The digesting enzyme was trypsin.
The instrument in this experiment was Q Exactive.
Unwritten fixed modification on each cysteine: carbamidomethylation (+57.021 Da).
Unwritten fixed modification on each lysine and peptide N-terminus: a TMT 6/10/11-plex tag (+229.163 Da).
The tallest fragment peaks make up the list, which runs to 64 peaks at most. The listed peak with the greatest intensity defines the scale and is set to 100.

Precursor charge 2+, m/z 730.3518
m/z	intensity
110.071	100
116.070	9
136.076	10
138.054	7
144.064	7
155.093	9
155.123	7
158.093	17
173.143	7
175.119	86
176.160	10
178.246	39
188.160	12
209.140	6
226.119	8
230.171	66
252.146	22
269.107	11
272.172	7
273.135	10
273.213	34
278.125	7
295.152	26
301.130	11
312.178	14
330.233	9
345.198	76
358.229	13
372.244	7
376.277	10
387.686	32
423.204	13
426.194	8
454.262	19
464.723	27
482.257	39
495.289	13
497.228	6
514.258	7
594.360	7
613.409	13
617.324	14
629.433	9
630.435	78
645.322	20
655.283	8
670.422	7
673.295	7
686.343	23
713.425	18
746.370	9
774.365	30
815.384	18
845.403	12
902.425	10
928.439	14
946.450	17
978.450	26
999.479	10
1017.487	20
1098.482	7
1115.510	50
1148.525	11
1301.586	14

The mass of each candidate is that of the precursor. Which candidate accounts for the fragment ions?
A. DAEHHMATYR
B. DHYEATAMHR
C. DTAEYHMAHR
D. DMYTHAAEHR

DHYEATAMHR, candidate B.

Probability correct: 99%
Labelled peaks: 110.071 H immonium, 136.076 Y immonium, 158.093 y1-NH3, 175.119 y1, 230.171 tag ion, 269.107 int(MH), 273.135 int(HY-CO), 295.152 y2-NH3, 301.130 int(HY), 312.178 y2, 345.198 b1, 423.204 b5^2, 426.194 y3-NH3, 454.262 a2, 464.723 b6-H2O^2, 482.257 b2, 497.228 y4-NH3, 514.258 y4, 617.324 a3, 645.322 b3, 686.343 y6, 746.370 a4, 774.365 b4, 815.384 y7, 845.403 b5, 928.439 b6-H2O, 946.450 b6, 978.450 y8, 999.479 b7-H2O, 1017.487 b7, 1098.482 y9-NH3, 1115.510 y9, 1148.525 b8